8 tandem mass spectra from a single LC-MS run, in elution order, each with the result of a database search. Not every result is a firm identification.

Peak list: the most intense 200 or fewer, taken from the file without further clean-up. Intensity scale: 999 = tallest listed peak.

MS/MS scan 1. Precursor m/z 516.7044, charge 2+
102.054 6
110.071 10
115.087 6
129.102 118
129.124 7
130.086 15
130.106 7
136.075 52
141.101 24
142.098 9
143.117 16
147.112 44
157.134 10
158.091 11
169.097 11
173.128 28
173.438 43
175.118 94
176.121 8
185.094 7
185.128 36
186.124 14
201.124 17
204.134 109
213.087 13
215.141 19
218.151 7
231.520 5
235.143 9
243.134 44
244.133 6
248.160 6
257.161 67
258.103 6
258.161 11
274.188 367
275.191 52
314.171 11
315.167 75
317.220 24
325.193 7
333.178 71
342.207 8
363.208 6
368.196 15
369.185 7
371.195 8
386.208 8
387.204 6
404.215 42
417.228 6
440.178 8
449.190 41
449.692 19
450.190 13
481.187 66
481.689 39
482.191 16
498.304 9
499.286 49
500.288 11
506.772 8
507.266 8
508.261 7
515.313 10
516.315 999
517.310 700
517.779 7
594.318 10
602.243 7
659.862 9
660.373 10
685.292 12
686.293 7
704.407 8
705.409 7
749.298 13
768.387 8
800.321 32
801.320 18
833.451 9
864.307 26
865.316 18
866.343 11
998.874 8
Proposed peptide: APDM[Oxidation]YM[Dioxidation]EK (low)
What each peak is: 129.10 (y1-H2O+), 481.19 (y7++), 136.08 (Y immonium), 147.11 (y1+), 481.69 (y7++ 13C), 864.31 (y6+), 141.10 (a2+), 865.32 (y6+ 13C), 482.19 (y7++ 13C2), 130.09 (y1-NH3+), 169.10 (b2+), 602.24 (y4+), 130.11 (y1-H2O+ 13C), 102.05 (E immonium)

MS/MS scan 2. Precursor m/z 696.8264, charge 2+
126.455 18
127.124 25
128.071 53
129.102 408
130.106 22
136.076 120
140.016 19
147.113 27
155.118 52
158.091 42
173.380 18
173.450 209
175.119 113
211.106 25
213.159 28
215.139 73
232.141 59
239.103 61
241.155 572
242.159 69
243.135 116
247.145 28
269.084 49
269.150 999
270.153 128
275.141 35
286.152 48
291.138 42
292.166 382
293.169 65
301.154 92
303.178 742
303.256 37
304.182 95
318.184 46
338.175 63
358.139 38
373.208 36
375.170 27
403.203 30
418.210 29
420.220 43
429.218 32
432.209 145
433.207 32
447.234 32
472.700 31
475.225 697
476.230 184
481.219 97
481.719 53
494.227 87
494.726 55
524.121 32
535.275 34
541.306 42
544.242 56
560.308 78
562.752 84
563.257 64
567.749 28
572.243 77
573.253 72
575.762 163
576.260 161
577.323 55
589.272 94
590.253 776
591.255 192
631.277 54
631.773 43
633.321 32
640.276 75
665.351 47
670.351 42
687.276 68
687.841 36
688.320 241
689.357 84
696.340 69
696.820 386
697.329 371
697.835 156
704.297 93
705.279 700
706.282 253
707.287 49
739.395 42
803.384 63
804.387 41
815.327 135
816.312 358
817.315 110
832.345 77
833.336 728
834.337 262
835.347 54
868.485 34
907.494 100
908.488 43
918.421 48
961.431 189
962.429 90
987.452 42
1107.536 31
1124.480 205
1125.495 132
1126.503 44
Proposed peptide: LEYK[Formyl]QNNGDAGR (moderate)
What each peak is: 303.18 (y3+), 475.23 (y5+), 688.32 (p-NH3++), 476.23 (y5+ 13C), 575.76 (y10++), 576.26 (y10++ 13C), 136.08 (Y immonium), 243.14 (b2+), 175.12 (y1+), 304.18 (y3+ 13C), 589.27 (y6+), 494.23 (y9++), 572.24 (y6-NH3+), 640.28 (y11++), 215.14 (a2+), 232.14 (y2+), 494.73 (y9++ 13C), 631.28 (y11-H2O++), 286.15 (y3-NH3+), 918.42 (b7+), 631.77 (y11-H2O++ 13C), 987.45 (y9+), 158.09 (y1-NH3+), 418.21 (y4+)

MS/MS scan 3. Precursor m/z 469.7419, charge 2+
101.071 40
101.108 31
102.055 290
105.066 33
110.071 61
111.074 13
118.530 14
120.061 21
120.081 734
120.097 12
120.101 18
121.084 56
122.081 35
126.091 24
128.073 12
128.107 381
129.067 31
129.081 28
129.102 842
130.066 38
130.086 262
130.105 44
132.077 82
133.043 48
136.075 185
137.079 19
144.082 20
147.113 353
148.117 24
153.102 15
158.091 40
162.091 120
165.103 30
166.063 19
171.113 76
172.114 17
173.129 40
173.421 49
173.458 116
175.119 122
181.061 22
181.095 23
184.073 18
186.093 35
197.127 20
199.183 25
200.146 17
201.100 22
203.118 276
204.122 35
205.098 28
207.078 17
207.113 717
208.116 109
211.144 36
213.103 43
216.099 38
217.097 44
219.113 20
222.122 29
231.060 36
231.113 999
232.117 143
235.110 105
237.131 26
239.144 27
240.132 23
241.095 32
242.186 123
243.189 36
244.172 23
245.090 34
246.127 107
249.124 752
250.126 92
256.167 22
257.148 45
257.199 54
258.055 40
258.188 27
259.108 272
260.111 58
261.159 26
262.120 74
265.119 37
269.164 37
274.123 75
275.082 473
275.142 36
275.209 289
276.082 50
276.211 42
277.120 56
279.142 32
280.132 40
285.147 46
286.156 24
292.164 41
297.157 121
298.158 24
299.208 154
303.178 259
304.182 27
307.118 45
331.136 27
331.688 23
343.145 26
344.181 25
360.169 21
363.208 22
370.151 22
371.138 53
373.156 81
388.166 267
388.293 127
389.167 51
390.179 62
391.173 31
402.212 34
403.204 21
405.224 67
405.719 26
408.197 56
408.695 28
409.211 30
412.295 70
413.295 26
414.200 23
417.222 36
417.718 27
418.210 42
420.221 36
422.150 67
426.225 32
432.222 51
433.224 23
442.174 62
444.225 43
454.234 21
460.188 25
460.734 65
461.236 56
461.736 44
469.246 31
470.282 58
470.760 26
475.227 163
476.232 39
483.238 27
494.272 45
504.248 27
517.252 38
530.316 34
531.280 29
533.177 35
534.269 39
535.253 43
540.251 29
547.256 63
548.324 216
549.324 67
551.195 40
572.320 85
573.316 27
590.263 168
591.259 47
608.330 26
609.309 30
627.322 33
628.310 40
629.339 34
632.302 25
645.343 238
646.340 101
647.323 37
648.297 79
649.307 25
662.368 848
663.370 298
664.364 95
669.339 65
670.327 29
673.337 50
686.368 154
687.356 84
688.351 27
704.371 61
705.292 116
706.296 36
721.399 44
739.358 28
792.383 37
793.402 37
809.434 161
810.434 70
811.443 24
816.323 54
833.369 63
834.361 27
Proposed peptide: [Acetyl]-SFNC[Carbamidomethyl]LKK (high)
Modifications: acetylation on the N-terminus and carbamidomethylation on C4; Formula: C41H67N11O12S; Share of listed intensity explained: 42%; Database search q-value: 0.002
What each peak is: 662.37 (y5+), 129.10 (y1-H2O+), 249.12 (a2+), 120.08 (F immonium), 147.11 (y1+), 663.37 (y5+ 13C), 102.06 (a1+), 275.21 (y2+), 259.11 (b2-H2O+), 388.17 (internal NC[Carbamidomethyl]L), 130.09 (y1-NH3+), 645.34 (y5-NH3+), 548.32 (y4+), 809.43 (y6+), 388.29 (y3+), 646.34 (y5-NH3+ 13C), 250.13 (a2+ 13C), 373.16 (b3-H2O+), 810.43 (y6+ 13C), 422.15 (internal FNC[Carbamidomethyl]), 405.22 (y6++), 549.32 (y4+ 13C), 460.73 (p-H2O++), 260.11 (b2-H2O+ 13C), 277.12 (b2+), 461.24 (p-H2O++ 13C), 121.08 (F immonium 13C), 257.20 (y2-H2O+), 389.17 (internal NC[Carbamidomethyl]L 13C), 133.04 (C(cam) immonium), 461.74 (p-H2O++ 13C2), 130.11 (y1-H2O+ 13C), 276.21 (y2+ 13C), 551.20 (b4+), 792.38 (b6+), 533.18 (b4-H2O+), 530.32 (y4-H2O+), 101.11 (K immonium), 811.44 (y6+ 13C2), 148.12 (y1+ 13C), 331.69 (y5++)

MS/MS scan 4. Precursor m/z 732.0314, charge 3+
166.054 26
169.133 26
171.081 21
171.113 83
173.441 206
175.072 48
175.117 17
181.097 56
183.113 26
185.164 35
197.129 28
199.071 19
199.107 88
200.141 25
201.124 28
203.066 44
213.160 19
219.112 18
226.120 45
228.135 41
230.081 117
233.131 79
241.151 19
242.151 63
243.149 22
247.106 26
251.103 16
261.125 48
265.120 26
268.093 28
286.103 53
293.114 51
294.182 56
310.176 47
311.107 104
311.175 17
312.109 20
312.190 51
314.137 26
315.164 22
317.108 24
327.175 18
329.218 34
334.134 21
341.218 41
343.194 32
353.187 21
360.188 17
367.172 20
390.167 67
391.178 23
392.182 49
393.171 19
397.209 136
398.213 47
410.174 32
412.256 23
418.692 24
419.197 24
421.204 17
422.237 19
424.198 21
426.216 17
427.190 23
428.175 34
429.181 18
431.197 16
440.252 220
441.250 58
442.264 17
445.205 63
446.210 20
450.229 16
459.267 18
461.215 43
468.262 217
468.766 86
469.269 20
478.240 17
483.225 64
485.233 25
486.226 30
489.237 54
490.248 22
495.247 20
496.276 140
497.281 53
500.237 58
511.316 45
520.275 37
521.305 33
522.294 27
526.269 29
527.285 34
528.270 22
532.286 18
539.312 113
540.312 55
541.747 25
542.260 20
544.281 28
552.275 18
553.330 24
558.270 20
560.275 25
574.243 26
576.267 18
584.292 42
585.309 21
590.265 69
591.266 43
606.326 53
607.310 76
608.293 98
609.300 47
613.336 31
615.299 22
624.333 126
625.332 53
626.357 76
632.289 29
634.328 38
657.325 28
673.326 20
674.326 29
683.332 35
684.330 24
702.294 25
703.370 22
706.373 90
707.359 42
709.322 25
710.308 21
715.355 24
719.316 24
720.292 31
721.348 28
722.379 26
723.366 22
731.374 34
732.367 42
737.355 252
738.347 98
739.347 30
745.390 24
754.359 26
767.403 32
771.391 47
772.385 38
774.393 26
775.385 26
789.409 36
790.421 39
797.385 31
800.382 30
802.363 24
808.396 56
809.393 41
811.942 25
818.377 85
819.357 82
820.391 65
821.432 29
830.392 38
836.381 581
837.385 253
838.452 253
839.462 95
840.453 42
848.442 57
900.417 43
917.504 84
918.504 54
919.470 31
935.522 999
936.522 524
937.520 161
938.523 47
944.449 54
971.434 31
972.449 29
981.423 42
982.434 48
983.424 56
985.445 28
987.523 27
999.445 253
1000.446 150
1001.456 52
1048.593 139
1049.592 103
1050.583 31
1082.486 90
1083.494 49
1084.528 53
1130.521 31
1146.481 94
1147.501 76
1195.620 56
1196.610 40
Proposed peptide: DSNKYEVYM[Oxidation]LPTLQVSYK (very high)
Modifications: oxidation on M9; Formula: C99H152N22O32S; Share of listed intensity explained: 58%; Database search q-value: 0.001
What each peak is: 935.52 (y8+), 836.38 (b7+), 936.52 (y8+ 13C), 838.45 (y7+), 999.45 (b8+), 837.39 (b7+ 13C), 440.25 (internal PTLQ), 468.26 (y8++), 937.52 (y8+ 13C2), 1000.45 (b8+ 13C), 496.28 (y4+), 1048.59 (y9+), 397.21 (y3+), 624.33 (y5+), 311.11 (internal YM[Oxidation]), 1049.59 (y9+ 13C), 839.46 (y7+ 13C), 1146.48 (b9+), 199.11 (y3++), 468.77 (y8++ 13C), 818.38 (b7-H2O+), 917.50 (y8-H2O+), 819.36 (b7-NH3+), 233.13 (internal M[Oxidation]L-CO), 607.31 (y5-NH3+), 590.27 (b5-H2O+), 242.15 (internal LQ), 445.21 (b4+), 1195.62 (y10+), 294.18 (internal LPT-H2O), 918.50 (y8-H2O+ 13C), 497.28 (y4+ 13C), 625.33 (y5+ 13C), 606.33 (y5-H2O+), 1001.46 (b8+ 13C2), 293.11 (internal YE), 312.19 (internal LPT), 392.18 (internal YEV), 982.43 (b8-NH3+), 175.07 (a2+), 261.13 (internal M[Oxidation]L), 398.21 (y3+ 13C), 310.18 (y2+), 938.52 (y8+ 13C3), 203.07 (b2+), 591.27 (b5-H2O+ 13C), 981.42 (b8-H2O+), 341.22 (internal LQV), 228.14 (internal QV), 520.28 (internal KYEV), 428.18 (b4-NH3+), 410.17 (b7-NH3++), 720.29 (b6-NH3+), 821.43 (y7-NH3+), 987.52 (y16-H2O++), 265.12 (internal YE-CO), 200.14 (internal QV-CO), 419.20 (b7++ 13C), 418.69 (b7++), 317.11 (b3+), 427.19 (b4-H2O+), 315.16 (internal QVS), 312.11 (internal YM[Oxidation] 13C), 446.21 (b4+ 13C), 469.27 (y8++ 13C2), 429.18 (b4-NH3+ 13C), 459.27 (y8-H2O++), 442.26 (internal TLQV), 251.10 (internal SY)

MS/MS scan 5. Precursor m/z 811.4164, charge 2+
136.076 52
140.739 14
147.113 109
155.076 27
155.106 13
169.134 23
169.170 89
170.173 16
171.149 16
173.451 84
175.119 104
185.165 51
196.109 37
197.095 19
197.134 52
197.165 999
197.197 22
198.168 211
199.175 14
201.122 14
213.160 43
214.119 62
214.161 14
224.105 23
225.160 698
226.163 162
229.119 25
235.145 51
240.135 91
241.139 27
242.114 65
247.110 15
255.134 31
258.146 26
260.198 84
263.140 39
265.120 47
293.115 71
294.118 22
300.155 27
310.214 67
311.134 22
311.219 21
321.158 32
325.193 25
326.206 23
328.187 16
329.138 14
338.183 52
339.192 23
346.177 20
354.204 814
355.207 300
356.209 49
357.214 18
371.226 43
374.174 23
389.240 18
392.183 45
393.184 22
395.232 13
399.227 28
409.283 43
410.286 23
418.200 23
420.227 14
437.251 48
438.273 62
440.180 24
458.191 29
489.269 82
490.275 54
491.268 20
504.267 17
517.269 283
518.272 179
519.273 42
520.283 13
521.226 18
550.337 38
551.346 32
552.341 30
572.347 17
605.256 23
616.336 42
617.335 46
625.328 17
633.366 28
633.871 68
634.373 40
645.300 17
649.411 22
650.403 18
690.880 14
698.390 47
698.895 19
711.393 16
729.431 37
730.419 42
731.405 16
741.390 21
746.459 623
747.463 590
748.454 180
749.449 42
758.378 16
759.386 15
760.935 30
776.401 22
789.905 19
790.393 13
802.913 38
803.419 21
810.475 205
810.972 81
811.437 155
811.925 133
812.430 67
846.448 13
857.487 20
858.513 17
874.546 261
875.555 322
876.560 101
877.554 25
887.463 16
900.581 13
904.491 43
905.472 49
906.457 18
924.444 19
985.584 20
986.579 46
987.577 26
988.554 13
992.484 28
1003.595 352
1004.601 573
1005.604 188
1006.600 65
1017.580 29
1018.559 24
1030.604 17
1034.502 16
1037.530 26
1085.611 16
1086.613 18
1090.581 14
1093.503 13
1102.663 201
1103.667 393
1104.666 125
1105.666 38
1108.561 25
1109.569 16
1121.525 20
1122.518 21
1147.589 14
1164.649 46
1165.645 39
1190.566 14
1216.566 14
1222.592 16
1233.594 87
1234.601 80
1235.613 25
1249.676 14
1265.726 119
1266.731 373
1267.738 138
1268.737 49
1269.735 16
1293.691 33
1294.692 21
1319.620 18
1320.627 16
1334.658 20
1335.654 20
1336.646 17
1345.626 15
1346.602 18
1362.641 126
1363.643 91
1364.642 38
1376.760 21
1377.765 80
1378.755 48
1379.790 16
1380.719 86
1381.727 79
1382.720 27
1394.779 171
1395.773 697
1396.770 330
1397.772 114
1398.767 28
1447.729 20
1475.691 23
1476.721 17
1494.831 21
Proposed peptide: [Delta:H(2)C(2)]-NTSEFIRPFDEIK (low)
What each peak is: 1362.64 (b11+), 147.11 (y1+), 1363.64 (b11+ 13C), 1233.59 (b10+), 1380.72 (y11+), 260.20 (y2+), 1234.60 (b10+ 13C), 1381.73 (y11+ 13C), 242.11 (b2+), 214.12 (a2+), 1164.65 (y9+), 371.23 (y3-H2O+), 904.49 (y7+), 1165.65 (y9+ 13C), 802.91 (p-NH3++), 1364.64 (b11+ 13C2), 1293.69 (y10+), 458.19 (b4+), 1017.58 (y8+), 1382.72 (y11+ 13C2), 1235.61 (b10+ 13C2), 440.18 (b4-H2O+), 605.26 (b5+), 224.11 (b2-H2O+), 311.13 (b3-H2O+), 741.39 (y12++), 803.42 (p-NH3++ 13C), 1294.69 (y10+ 13C), 389.24 (y3+), 504.27 (y4+), 887.46 (y7-NH3+), 1345.63 (b11-NH3+), 1216.57 (b10-NH3+)

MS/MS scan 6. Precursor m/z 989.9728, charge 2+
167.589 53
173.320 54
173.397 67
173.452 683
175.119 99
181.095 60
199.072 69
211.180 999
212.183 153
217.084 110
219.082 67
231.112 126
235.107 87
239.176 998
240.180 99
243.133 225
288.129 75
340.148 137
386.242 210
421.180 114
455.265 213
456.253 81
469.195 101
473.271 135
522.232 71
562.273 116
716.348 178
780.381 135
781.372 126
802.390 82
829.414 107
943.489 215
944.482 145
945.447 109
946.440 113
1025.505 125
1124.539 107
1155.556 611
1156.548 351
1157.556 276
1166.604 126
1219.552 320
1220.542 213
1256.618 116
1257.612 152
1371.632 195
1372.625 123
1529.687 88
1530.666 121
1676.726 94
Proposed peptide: [Delta:H(2)C(2)]-VLFSADTPDNIAM[Oxidation]NC[Carbamidomethyl]IR (low)
What each peak is: 211.18 (a2+), 239.18 (b2+), 1155.56 (y10-CH4SO+), 1219.55 (y10+), 455.27 (b4-H2O+), 386.24 (b3+), 1371.63 (y12-CH4SO+), 716.35 (y6-CH4SO+), 212.18 (a2+ 13C), 473.27 (b4+), 1372.63 (y12-CH4SO+ 13C), 562.27 (y4+), 240.18 (b2+ 13C), 175.12 (y1+), 1529.69 (y14-CH4SO+)

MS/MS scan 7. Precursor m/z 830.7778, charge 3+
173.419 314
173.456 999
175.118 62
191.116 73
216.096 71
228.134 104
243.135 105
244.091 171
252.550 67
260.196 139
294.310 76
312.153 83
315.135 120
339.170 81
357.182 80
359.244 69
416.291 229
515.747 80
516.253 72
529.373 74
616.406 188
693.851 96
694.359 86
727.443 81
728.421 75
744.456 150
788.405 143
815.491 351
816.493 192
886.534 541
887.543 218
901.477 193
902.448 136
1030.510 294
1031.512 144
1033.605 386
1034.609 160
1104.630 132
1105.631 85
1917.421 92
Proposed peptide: [Acetyl]-LKDM[Oxidation]ELIELNEAFAAQSLGVIK (moderate)
What each peak is: 886.53 (y9+), 1033.61 (y10+), 815.49 (y8+), 1030.51 (b8+), 416.29 (y4+), 887.54 (y9+ 13C), 901.48 (b7+), 816.49 (y8+ 13C), 616.41 (y6+), 244.09 (internal NE), 1034.61 (y10+ 13C), 744.46 (y7+), 1031.51 (b8+ 13C), 260.20 (y2+), 1104.63 (y11+), 243.14 (internal EL), 228.13 (internal LN), 693.85 (b11++), 694.36 (b11++ 13C), 1105.63 (y11+ 13C), 727.44 (y7-NH3+), 529.37 (y5+), 216.10 (internal QS)

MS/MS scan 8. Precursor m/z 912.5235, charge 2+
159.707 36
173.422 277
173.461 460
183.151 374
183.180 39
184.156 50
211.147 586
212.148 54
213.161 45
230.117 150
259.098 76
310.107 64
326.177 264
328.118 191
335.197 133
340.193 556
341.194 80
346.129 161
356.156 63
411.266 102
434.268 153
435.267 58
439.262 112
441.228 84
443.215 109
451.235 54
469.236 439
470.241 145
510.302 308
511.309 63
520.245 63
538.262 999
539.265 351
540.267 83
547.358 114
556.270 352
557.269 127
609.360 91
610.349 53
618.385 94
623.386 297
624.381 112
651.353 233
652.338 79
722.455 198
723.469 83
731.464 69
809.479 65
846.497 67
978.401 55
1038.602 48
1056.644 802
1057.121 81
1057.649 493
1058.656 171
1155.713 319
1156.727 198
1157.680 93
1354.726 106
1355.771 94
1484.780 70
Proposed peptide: [Delta:H(2)C(2)]-LAEESIVPLDIAIVSTK (high)
Modifications: an acetaldehyde adduct on the N-terminus; Share of listed intensity explained: 74%; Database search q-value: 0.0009
What each peak is: 538.26 (b5-H2O+), 1056.64 (y10+), 211.15 (b2+), 340.19 (b3+), 1057.65 (y10+ 13C), 469.24 (b4+), 183.15 (a2+), 556.27 (b5+), 539.27 (b5-H2O+ 13C), 1155.71 (y11+), 510.30 (internal PLDIA), 623.39 (internal PLDIAI), 326.18 (internal PLD), 651.35 (b6-H2O+), 328.12 (internal EES-H2O), 1058.66 (y10+ 13C2), 346.13 (internal EES), 434.27 (y4+), 470.24 (b4+ 13C), 335.20 (y3+), 557.27 (b5+ 13C), 547.36 (y5+), 439.26 (internal PLDI), 618.39 (y6+), 540.27 (b5-H2O+ 13C2), 341.19 (b3+ 13C), 731.46 (y7+), 846.50 (y8+), 511.31 (internal PLDIA 13C), 435.27 (y4+ 13C), 212.15 (b2+ 13C), 184.16 (a2+ 13C), 213.16 (internal IV)

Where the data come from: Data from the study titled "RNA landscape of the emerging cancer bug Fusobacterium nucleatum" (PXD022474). In terms of species, the sample is from Fusobacterium nucleatum subsp. nucleatum ATCC 23726. Sample details: strain: ATCC 23726. The protein sample was treated with trypsin for digestion. The instrument in this experiment was Orbitrap Fusion; ions were fragmented by HCD.